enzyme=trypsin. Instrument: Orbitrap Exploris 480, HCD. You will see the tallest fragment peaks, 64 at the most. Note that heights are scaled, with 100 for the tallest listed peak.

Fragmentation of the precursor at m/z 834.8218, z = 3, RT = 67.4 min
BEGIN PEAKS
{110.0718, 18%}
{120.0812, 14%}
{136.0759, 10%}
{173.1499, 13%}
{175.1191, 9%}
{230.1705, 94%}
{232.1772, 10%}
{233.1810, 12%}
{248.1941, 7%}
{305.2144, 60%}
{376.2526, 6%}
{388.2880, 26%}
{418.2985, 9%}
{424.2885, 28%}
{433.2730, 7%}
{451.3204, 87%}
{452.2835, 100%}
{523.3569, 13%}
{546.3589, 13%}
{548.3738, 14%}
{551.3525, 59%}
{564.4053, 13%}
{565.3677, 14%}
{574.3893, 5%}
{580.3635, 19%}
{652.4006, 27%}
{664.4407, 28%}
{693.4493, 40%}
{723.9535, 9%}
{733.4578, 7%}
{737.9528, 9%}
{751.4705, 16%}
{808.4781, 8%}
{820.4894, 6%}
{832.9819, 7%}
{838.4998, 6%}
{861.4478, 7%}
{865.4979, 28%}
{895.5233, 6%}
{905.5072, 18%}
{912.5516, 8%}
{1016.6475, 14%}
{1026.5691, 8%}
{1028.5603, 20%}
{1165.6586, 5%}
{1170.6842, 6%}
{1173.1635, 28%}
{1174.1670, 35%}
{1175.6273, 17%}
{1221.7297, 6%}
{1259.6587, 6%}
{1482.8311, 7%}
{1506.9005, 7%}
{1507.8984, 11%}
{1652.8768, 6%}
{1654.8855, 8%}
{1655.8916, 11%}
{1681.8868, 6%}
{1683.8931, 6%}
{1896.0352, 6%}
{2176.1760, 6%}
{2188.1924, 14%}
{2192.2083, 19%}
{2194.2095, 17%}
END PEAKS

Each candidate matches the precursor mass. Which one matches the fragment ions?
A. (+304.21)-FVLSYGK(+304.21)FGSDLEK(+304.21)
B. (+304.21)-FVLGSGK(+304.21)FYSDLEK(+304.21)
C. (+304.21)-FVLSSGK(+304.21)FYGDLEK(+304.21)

Answer: C

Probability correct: 0.99
Assignments:
| m/z | ion |
|---|---|
| 451.3204 | y1 +K(+304.21) |
| 580.3635 | y2 +E |
| 693.4493 | y3 +L |
| 808.4781 | y4 +D |
| 865.4979 | y5 +G |
| 1028.5603 | y6 +Y |
| 1175.6273 | y7 +F |
| 832.9819 | y9^2 +GK(+304.21) |
| 452.2835 | b1 +(+304.21)-F |
| 551.3525 | b2 +V |
| 664.4407 | b3 +L |
| 751.4705 | b4 +S |
| 838.4998 | b5 +S |
| 895.5233 | b6 +G |
| 737.9528 | b8^2 +K(+304.21)F |
| 905.5072 | b11^2 +YGD |
| 1026.5691 | b13^2 +LE |
| 733.4578 | b4-H2O |
| 820.4894 | b5-H2O |
| 424.2885 | a1 |
| 523.3569 | a2 |
| 120.0812 | imm F |
| 136.0759 | imm Y |
| 305.2144 | whole tag |